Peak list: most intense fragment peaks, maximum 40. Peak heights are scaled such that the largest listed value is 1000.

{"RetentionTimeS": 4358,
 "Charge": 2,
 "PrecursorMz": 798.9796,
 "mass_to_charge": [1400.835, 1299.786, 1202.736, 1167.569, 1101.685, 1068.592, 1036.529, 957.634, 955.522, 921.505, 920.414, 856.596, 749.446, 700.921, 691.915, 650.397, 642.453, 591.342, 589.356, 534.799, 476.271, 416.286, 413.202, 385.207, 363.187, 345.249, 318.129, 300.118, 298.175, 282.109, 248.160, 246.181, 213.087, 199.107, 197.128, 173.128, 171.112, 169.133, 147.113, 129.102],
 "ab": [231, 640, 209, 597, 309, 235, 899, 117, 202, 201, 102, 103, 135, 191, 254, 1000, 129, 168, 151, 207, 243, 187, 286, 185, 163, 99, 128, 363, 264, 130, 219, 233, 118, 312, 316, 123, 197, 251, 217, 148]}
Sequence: VPTPTGSTTILIAVVK - 99%
Chemical formula: C73H129N17O22
Calculated monoisotopic mass: 1595.9498 Da
Peak assignments:
129.102	y1-18
147.113	y1
169.133	a2
171.112	internal AV
197.128	b2
199.107	internal PT
246.181	y2
298.175	b3
345.249	y3
416.286	y4
642.453	y6
650.397	y13^2
691.915	y14-18^2
700.921	y14^2
749.446	y15^2
957.634	y9
1068.592	b11
1101.685	y11
1202.736	y12
1299.786	y13
1400.835	y14
Probably mixed in: ETSLMDGFQILDTK, 2+, precursor 799.39. Ions: y2 248.160, b3 318.129, y3 363.187, y4 476.271, y5 589.356, y8 921.505, y9 1036.529, y10 1167.569

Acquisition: Material from Segatella baroniae B14 was analysed. Protein cleavage by trypsin. MS2 spectra: HCD, acquired on Q Exactive HF.